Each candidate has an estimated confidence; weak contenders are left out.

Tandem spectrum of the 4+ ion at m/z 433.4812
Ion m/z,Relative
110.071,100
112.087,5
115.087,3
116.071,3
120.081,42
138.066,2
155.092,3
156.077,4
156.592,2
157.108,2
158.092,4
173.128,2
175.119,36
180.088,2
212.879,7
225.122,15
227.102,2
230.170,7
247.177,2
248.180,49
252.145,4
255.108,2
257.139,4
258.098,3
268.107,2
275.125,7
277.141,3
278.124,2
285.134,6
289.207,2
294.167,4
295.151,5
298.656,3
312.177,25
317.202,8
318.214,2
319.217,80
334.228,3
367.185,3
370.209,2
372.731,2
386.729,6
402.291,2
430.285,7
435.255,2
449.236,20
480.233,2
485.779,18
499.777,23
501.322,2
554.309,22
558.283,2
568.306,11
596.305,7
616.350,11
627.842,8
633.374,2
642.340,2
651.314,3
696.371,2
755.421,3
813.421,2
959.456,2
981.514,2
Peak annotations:
175.119 y1 +R
312.177 y2 +H
156.592 y2^2+
449.236 y3 +H
225.122 y3^2+
596.305 y4 +F
298.656 y4^2+
367.185 y5^2+ +H
959.456 y7 +PE
480.233 y7^2+
558.283 y8^2+ +R
651.314 y10^2+ +AD
317.202 b1 +[TMT6plex]-S
430.285 b2 +I
501.322 b3 +A
616.350 b4 +D
386.729 b5^2+ +R
435.255 b6^2+ +P
499.777 b7^2+ +E
568.306 b8^2+ +H
157.108 y1-H2O
158.092 y1-NH3
294.167 y2-H2O
295.151 y2-NH3
755.421 b5-NH3
981.514 b7-NH3
289.207 a1
402.291 a2
227.102 internal-PE
257.139 internal-HF-CO
275.125 internal-HH
285.134 internal-HF
110.071 immonium H
112.087 immonium R-NH3
120.081 immonium F
230.170 intact tag
Rank 1: [TMT6plex]-SIADRPEHFHHR
Confidence: high, 99%
Other contenders: none in contention
Chemical formula: C73[13C]4H116N25[15N]O20 | Precursor error: -0.4 ppm | Bond coverage: 11 of 11 | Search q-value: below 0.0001 | Species: Equus caballus | Precursor neutral mass: 1729.896 Da | Residues whose order the peaks leave open: none

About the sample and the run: Organism: Equus caballus. Conditions of this sample: strain: Thoroughbred; material: gluteus medius muscle; mixed groups: 5 RER-susceptible and 5 control horses in one TMT11 multiplex. Digested with trypsin. MS/MS acquired on Q Exactive HF.